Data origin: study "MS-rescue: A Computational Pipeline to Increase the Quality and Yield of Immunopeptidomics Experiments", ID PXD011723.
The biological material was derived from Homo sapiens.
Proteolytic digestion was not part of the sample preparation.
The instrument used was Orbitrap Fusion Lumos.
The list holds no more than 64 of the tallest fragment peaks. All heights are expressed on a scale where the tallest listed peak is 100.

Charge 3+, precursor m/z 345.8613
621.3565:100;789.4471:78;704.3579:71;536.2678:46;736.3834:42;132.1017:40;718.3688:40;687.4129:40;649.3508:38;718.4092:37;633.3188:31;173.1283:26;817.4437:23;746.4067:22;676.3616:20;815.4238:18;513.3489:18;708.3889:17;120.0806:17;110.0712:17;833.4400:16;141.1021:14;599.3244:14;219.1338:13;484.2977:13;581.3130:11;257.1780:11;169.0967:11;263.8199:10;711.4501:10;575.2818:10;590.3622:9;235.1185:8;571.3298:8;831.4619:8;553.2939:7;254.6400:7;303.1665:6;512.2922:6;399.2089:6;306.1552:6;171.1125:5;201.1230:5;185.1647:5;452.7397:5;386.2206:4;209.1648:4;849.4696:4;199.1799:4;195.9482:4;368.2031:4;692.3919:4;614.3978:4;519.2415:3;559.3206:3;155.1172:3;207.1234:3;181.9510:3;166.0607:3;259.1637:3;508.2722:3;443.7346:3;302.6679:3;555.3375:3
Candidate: APHARNGLSL
Confidence: high
PTMs: none
Formula: C44H74N16O13
Calculated monoisotopic mass: 1034.5621 Da
Share of listed intensity explained: 34%
From protein: DNA-binding protein Ikaros (IKZF1, Q13422)
Protein's organism: Homo sapiens
Order not shown by the fragments: A1-P2, A4-G7
What each peak is: immonium H = 110.0712 | y1 = 132.1017 | a2 = 141.1021 | b2 = 169.0967 | y2-H2O = 201.1230 | y2 = 219.1338 | b3 = 306.1552 | internal-ARNG = 399.2089 | b9-H2O++ = 443.7346 | b9++ = 452.7397 | internal-PHARNG = 633.3188 | a7 = 676.3616 | b7 = 704.3579 | a8 = 789.4471 | b8 = 817.4437 | y8-H2O = 849.4696